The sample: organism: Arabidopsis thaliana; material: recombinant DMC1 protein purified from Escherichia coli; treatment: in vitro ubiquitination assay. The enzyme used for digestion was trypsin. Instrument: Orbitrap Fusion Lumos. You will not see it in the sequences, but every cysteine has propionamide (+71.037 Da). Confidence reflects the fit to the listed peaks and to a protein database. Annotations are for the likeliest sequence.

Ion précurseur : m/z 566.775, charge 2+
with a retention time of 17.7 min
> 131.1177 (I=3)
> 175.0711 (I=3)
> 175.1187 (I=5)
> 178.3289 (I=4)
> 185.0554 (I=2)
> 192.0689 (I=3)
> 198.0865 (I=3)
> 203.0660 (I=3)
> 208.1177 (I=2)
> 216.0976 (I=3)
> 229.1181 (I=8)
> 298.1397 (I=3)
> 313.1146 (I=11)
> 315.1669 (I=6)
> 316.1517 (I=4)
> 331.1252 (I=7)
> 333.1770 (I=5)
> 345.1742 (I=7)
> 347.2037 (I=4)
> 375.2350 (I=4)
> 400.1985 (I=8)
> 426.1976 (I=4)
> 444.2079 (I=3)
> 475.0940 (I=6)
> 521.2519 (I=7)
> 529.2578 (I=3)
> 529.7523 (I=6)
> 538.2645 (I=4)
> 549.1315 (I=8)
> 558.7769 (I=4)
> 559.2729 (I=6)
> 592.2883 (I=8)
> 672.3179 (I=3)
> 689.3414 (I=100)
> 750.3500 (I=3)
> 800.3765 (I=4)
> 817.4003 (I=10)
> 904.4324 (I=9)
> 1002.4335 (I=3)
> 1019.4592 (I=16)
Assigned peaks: [(175.12, "y1 +R"), (347.20, "y3 +TA"), (521.25, "y4 +C"), (592.29, "y5 +A"), (689.34, "y6 +P"), (345.17, "y6(2+)"), (817.40, "y7 +Q"), (904.43, "y8 +S"), (1019.46, "y9 +N[+0.9840]"), (229.12, "b2 +LN[+0.9840]"), (316.15, "b3 +S"), (444.21, "b4 +Q"), (672.32, "y6-NH3"), (800.38, "y7-NH3"), (400.20, "y7-H2O(2+)"), (1002.43, "y9-NH3"), (298.14, "b3-H2O"), (426.20, "b4-H2O"), (175.07, "internal-N[+0.9840]S-CO"), (185.06, "internal-N[+0.9840]S-H2O"), (198.09, "internal-SQ-H2O"), (203.07, "internal-N[+0.9840]S"), (216.10, "internal-SQ"), (313.11, "internal-N[+0.9840]SQ-H2O"), (331.13, "internal-N[+0.9840]SQ")]
Top candidate: LN[+0.9840]SQPACTAR (0.99)
PTMs: deamidation on N2; Elemental formula: C45H77N15O17S; Calculated monoisotopic mass: 1131.5343 Da; Intensity explained: 78%; Bonds covered: 8 of 9; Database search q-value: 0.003; Neutral mass: 1131.535 Da; Order taken from the database: T8-A9